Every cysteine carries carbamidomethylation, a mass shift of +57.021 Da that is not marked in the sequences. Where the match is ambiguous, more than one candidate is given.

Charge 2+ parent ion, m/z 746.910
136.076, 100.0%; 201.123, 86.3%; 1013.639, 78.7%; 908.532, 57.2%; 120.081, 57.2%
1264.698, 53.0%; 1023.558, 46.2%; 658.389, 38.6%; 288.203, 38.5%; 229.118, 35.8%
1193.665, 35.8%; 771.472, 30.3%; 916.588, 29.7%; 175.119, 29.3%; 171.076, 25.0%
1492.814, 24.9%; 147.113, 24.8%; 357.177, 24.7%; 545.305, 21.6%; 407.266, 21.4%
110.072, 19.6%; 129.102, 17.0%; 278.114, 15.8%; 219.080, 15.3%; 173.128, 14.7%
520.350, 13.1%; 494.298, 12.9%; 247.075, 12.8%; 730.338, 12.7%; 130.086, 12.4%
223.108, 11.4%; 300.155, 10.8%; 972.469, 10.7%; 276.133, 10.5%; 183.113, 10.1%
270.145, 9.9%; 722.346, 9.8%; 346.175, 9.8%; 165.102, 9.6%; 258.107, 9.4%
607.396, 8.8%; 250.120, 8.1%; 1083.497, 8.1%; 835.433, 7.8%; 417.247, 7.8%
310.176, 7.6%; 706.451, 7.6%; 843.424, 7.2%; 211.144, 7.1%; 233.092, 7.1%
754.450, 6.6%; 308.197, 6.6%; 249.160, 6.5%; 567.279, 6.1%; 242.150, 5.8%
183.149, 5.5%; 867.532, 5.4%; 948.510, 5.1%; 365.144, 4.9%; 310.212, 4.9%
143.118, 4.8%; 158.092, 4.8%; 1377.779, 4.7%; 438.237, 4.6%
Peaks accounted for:
  175.119 y1
  288.203 y2
  417.247 y3
  545.305 y4
  658.389 y5
  771.472 y6
  908.532 y7
  1023.558 y8
  1193.665 y10
  1264.698 y11
  1377.779 y12
  229.118 b2
  300.155 b3
  357.177 b4
  722.346 b7
  835.433 b8
  948.510 b9
  158.092 y1-NH3
  754.450 y6-NH3
  567.279 b6-H2O
  201.123 a2
  1492.814 prec
  242.150 internal-IQ
  258.107 internal-QE
  110.072 H immonium
Assignment: DIAGLDHLIQELR
Confidence in the match: near certain, 99%
Modified residues: none | Chemical formula: C65H109N19O21 | Calculated mass: 1491.8045 Da | Share of listed intensity explained: 49% | Cleavages seen: 12 of 12 | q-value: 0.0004 | Residues the ladder does not order: none

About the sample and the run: Organisms in this study: Spodoptera frugiperda and Trichoplusia ni. Recorded for this sample: strain: Sf21; material: cells; extract: tryptic peptides, high pH reversed-phase prefractionated; method: MaxQuant Andromeda peak list, HCD FTMS. The proteins underwent trypsin digestion. Processing: isotope clusters collapsed and converted to charge 1; other peaks left as measured.